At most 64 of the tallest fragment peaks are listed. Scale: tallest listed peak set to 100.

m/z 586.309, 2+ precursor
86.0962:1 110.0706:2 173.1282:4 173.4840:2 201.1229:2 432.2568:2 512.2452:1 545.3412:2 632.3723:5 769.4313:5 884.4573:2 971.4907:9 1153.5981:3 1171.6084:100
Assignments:
mz,ion
432.2568,y_4
545.3412,y_5 +L
632.3723,y_6 +S
769.4313,y_7 +H
884.4573,y_8 +D
971.4907,y_9 +S
201.1229,b_2 +SL
173.1282,a_2
1171.6084,parent
86.0962,immonium L/I
110.0706,immonium H
Suggested sequence: SLSDHSLGISR
Estimated confidence: 0.99
Modified residues: none; Calculated mass: 1170.5993 Da; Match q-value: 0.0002

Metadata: This one is from Homo sapiens. Conditions of this sample: run type: fraction series; strain: SK-N-MC expressing HLA-A*02:01; material: cells; health: Ewing sarcoma; treatment: untreated; extract: HLA class I peptides (bb7.2 immunoprecipitation); fraction: 4. Protease: none. The measurements were made on Orbitrap Fusion.